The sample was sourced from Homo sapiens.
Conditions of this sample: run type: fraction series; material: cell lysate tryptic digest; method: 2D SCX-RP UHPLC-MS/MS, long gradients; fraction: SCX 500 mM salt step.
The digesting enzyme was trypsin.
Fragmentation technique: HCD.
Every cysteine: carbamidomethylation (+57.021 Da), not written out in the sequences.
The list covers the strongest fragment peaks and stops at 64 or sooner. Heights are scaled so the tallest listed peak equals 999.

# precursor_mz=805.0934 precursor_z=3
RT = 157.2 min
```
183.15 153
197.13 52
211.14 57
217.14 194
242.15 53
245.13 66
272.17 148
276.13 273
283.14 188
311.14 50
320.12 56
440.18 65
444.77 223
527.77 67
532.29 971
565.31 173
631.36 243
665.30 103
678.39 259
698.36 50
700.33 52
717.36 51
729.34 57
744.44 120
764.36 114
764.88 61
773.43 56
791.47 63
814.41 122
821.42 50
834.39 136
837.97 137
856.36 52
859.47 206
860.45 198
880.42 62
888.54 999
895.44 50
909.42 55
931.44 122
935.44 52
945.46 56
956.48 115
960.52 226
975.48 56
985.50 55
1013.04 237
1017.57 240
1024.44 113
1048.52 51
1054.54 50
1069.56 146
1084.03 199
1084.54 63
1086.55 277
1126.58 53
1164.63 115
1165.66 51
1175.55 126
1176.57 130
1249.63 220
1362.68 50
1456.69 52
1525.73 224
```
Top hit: GAFLIDRSPEYFEPILNYLR
Confidence: 0.99
Chemical formula: C114H169N27O31
Intensity explained: 48%
Bond coverage: 12 of 19
Source protein: BTB/POZ domain-containing protein KCTD9 (KCTD9, Q7L273)
Species: Homo sapiens
Measured neutral mass: 2412.258 Da
Residues the ladder does not order: G1-F3, D6-R7, P9-E10, N17-R20
Ion assignments: int. PI-CO (183.15), int. PI (211.14), b3 (276.13), int. YF-CO (283.14), int. YF (311.14), int. EYF (440.18), y7++ (444.77), y4 (565.31), y5 (678.39), b7 (773.43), y6 (791.47), b8 (860.45), y7 (888.54), y15++ (956.48), y16++ (1013.04), y8 (1017.57), b18-H2O++ (1054.54), y17++ (1069.56), b10 (1086.55), y9 (1164.63), b11 (1249.63), b13 (1525.73)